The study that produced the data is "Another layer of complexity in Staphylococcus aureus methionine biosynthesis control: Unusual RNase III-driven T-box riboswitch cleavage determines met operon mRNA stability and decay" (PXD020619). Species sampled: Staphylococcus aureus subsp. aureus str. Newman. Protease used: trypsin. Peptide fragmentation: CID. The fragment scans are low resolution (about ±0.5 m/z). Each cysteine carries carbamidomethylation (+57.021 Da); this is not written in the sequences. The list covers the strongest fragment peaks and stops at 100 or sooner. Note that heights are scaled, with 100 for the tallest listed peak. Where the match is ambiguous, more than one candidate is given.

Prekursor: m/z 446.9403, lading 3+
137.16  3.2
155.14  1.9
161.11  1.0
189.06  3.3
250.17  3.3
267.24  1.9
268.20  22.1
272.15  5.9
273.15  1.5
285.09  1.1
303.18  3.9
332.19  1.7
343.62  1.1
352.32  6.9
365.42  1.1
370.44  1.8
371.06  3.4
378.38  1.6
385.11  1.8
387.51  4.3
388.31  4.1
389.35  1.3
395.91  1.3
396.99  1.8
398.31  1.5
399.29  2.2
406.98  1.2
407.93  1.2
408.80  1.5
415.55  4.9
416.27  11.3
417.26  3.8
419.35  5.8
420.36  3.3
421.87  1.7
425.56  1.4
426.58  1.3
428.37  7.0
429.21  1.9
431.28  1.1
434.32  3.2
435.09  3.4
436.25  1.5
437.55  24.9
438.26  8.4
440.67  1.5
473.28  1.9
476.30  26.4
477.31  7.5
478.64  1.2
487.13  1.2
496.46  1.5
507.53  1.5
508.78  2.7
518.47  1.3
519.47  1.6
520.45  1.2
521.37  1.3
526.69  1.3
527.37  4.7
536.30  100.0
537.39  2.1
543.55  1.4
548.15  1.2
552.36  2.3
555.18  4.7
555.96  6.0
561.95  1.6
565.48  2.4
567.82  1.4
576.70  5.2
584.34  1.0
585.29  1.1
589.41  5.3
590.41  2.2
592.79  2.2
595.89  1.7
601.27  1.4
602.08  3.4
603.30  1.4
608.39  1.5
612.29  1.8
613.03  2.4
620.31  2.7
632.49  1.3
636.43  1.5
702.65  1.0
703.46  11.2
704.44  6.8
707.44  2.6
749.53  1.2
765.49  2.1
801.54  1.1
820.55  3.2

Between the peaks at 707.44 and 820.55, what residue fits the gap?
Observed difference: 113.11. Matching residue: leucine or isoleucine (L/I). Residue mass: 113.08.

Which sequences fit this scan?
{"GEK(+8)LEAAIK(+8)DLK(+8)": "99%"}

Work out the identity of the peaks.
mz,ion
137.16,y1-H2O
250.17,y2-H2O
268.20,y2
508.78,y9²⁺
536.30,b10²⁺
565.48,b5
703.46,y6
707.44,b7
820.55,b8

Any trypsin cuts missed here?
No.

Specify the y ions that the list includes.
y2, y6 and y9.